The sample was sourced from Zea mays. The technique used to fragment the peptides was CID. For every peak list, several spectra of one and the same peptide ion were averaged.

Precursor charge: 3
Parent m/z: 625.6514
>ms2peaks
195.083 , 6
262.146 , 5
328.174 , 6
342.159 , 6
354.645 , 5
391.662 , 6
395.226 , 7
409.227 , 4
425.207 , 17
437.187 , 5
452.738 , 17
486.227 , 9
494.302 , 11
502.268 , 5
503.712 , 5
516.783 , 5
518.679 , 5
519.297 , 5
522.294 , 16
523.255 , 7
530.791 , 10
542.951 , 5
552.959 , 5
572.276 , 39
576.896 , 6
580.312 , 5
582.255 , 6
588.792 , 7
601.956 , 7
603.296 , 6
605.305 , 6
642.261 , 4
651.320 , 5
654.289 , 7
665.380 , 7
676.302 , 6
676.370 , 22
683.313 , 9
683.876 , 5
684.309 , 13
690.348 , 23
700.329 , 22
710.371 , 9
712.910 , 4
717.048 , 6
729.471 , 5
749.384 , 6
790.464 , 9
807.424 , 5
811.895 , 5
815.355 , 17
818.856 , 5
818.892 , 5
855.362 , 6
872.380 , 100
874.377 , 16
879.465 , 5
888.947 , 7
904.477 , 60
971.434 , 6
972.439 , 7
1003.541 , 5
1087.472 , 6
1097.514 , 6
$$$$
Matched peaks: 262.146: y2+ | 425.207: y3+ | 572.276: y4+ | 700.329: y5+ | 815.355: y6+ | 872.380: y7+ | 971.434: y8+ | 486.227: y8++ | 522.294: b5+ | 676.370: b7+ | 395.226: b8++ | 904.477: b9+ | 452.738: b9++ | 1003.541: b10+ | 502.268: b10++ | 530.791: b11++ | 683.313: y5-NH3+ | 342.159: y5-NH3++ | 855.362: y7-NH3+ | 494.302: a5+ | 195.083: int(GH)
Best hit: TIGHLPGLDVGDQFYSR
Confidence: very strong
Competing matches: none found
Theoretical neutral mass: 1873.9323 Da; Share of listed intensity explained: 58%; Cleavages seen: 10 of 16; Residues whose order the peaks leave open: T1-L5, P6-G7, S16-R17